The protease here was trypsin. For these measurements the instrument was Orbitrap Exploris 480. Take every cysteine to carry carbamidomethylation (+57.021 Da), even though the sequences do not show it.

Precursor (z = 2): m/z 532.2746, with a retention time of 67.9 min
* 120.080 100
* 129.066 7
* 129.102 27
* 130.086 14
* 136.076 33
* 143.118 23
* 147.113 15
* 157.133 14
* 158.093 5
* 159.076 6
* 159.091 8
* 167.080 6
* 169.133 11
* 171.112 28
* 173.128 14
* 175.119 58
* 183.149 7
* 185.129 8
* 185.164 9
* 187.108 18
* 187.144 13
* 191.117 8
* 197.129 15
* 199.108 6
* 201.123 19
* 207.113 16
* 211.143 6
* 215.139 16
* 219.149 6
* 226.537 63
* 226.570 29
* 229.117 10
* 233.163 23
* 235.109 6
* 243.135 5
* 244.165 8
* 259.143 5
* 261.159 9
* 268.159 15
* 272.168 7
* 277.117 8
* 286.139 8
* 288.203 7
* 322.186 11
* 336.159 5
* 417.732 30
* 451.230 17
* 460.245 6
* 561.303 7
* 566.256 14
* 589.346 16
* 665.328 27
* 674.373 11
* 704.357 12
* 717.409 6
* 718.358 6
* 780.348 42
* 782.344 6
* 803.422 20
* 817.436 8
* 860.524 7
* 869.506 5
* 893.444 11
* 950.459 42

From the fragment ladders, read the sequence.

The precursor is at m/z 532.2746, its charge is 2+, and its neutral mass is 1062.535 Da.

Series: y; read from: C-terminus; start: water plus a proton (19.018):
y1 175.119: +156.101 = R
y2 322.186: +147.067 = F
y3 451.230: +129.044 = E
y4 566.256: +115.026 = D
y5 665.328: +99.072 = V
y6 780.348: +115.020 = D
y7 893.444: +113.096 = L/I
y8 950.459: +57.015 = G
The last y ion falls 113.08 short of MH+, which corresponds to L/I

Answer: the peptide is LGLDVDEFR, with calculated mass 1062.535 Da. Note that the steps do not separate L from I.

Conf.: 99%
Fragment ions:
y1 175.119
y2 322.186
y3 451.230
y4 566.256
y5 665.328
y6 780.348
y7 893.444
y8 950.459
b2 171.112
y1-NH3 158.093
a2 143.118
GLD internal 286.139
immonium F 120.080